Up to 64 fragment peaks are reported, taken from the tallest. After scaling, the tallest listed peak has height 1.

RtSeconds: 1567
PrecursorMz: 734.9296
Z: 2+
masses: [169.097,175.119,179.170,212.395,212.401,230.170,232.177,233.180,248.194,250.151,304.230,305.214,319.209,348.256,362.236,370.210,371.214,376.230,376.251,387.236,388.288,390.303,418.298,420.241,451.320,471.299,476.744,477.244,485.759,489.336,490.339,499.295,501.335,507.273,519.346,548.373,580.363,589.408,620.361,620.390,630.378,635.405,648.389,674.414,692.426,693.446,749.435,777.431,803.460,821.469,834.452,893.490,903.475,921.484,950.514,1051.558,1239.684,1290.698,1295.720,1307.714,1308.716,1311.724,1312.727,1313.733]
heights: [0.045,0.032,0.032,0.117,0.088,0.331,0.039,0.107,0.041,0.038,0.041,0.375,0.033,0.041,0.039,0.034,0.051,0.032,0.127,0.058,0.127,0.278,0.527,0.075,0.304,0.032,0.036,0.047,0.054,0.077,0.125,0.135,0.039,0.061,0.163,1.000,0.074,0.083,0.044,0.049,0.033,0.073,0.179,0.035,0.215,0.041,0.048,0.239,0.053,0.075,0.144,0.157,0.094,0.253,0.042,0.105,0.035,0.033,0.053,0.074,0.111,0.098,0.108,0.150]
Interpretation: [+304.2071]-LTEEGSPK[+304.2071] (prob. 0.99)
Mass error: +1.1 ppm
Intensity explained: 60%
Backbone bonds with an ion: 7 of 7
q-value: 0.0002
Assigned peaks: 548.373 (y2) | 418.298 (b1) | 305.214 (tag ion) | 451.320 (y1) | 390.303 (a1) | 921.484 (b6) | 777.431 (b4) | 692.426 (y4) | 648.389 (b3) | 519.346 (b2) | 893.490 (a6) | 834.452 (b5) | 1051.558 (y7) | 903.475 (b6-H2O) | 821.469 (y5) | 635.405 (y3) | 803.460 (y5-H2O) | 620.390 (a3) | 749.435 (a4) | 950.514 (y6) | 501.335 (b2-H2O) | 674.414 (y4-H2O) | 630.378 (b3-H2O)

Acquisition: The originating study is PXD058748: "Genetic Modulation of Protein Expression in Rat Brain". Taxonomy: Rattus norvegicus. Brain proteomes of two parental rat strains and 29 HXB/BXH recombinant inbred strains were profiled by TMT-based proteomics to map genetic regulation of protein expression. Runs are fractions of pooled TMT-labelled samples, so individual strains are mixed within each run. Sample conditions: material: whole brain. The protease here was trypsin. Peptides were fragmented with HCD and the spectra were recorded on Orbitrap Fusion.